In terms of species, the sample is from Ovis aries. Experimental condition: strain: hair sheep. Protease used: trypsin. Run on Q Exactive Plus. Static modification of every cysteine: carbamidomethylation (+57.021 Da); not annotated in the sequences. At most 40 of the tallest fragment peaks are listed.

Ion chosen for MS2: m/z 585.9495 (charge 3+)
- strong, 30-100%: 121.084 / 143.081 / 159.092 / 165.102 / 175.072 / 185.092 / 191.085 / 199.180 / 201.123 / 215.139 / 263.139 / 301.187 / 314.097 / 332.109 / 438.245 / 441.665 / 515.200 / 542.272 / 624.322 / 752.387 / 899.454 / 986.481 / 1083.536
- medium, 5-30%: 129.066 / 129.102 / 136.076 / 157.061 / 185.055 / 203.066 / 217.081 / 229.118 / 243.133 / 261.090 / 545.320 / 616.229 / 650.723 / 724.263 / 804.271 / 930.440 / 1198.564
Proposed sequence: N[Deamidated]SELIDPSFQWHGPK
Confidence: 0.98
PTMs: deamidation on N1 | Chemical formula: C80H114N20O25 | Calculated mass: 1754.8264 Da | Precursor error: +0.2 ppm | Share of listed intensity explained: 56% | Backbone bonds with an ion: 10 of 14 | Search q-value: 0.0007 | Order not fixed by the main ion series: N1-S2, G13-K15
Fragment assignments: 129.10 -> y1-H2O, 159.09 -> Imm-W, 175.07 -> a2, 185.06 -> b2-H2O, 185.09 -> int(PS), 201.12 -> int(ID-CO), 203.07 -> b2, 215.14 -> int(EL-CO), 217.08 -> int(SE), 229.12 -> int(ID), 243.13 -> int(EL), 301.19 -> y3, 314.10 -> b3-H2O, 332.11 -> b3, 438.25 -> y4, 542.27 -> y9(2+), 624.32 -> y5, 752.39 -> y6, 899.45 -> y7, 986.48 -> y8, 1083.54 -> y9, 1198.56 -> y10